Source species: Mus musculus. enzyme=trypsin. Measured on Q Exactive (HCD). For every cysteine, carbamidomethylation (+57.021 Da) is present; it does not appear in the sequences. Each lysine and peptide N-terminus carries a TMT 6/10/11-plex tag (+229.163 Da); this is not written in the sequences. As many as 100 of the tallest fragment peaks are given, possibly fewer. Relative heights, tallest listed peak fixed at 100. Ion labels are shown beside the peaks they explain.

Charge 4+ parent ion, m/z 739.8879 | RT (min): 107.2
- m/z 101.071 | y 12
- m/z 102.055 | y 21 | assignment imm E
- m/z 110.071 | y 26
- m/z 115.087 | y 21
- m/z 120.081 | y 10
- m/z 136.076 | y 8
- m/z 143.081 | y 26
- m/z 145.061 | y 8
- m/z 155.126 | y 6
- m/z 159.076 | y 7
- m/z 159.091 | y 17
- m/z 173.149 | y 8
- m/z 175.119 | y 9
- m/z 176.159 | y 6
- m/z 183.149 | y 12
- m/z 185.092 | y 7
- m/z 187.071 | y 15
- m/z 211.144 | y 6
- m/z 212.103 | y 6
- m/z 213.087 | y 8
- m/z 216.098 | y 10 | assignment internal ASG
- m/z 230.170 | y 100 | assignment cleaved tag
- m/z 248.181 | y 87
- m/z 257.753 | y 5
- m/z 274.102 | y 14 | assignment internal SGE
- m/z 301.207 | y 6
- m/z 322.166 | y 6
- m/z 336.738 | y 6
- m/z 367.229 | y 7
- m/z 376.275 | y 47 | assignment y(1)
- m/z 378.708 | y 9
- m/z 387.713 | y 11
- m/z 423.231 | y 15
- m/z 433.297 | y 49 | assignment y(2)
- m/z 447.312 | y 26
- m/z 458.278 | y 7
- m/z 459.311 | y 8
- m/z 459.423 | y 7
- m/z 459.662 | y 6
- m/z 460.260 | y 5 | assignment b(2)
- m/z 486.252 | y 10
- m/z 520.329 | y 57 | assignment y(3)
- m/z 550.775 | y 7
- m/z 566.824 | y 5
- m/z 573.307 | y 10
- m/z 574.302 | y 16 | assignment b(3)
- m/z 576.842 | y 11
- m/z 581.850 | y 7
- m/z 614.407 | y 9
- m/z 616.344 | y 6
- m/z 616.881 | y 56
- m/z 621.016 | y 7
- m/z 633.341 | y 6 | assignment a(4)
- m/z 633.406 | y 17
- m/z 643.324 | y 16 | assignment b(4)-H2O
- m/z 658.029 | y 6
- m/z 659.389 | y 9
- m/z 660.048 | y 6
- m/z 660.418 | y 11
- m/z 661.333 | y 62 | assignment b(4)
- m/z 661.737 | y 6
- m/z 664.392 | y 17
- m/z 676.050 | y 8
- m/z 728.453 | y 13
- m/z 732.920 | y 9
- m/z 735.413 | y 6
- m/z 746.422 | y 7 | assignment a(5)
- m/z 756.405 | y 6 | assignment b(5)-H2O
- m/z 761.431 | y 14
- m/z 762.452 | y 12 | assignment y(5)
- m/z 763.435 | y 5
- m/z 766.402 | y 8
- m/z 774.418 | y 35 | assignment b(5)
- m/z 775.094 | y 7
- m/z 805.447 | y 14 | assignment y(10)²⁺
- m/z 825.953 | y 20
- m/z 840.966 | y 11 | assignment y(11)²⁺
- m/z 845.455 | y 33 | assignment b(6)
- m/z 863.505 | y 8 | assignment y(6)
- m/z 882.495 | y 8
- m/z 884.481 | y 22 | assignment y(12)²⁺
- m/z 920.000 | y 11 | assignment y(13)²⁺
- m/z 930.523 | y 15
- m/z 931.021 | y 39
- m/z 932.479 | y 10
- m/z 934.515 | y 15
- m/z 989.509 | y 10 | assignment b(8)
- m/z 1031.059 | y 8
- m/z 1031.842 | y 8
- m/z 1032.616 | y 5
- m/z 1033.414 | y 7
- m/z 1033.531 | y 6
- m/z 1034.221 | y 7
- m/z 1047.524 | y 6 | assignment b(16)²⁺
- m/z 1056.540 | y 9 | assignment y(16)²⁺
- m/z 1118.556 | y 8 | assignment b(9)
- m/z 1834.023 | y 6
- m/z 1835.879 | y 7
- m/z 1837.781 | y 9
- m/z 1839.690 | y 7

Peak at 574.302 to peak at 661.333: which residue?
The observed gap, 87.031, agrees with the residue mass of serine (S), 87.032.

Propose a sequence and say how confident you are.
  TENSLASGEASAMKEETELSGK [confident]

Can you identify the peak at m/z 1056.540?
That's y(16)²⁺ at m/z 1056.540, in other words the last 16 residues (SGEASAMKEETELSGK), charge 2+.

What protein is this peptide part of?
Spliceosome associated factor 3, U4/U6 recycling protein (Sart3, Q9JLI8), residues 648 to 669.

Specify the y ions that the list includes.
y1, y2, y3, y5, y6, y10, y11, y12, y13 and y16.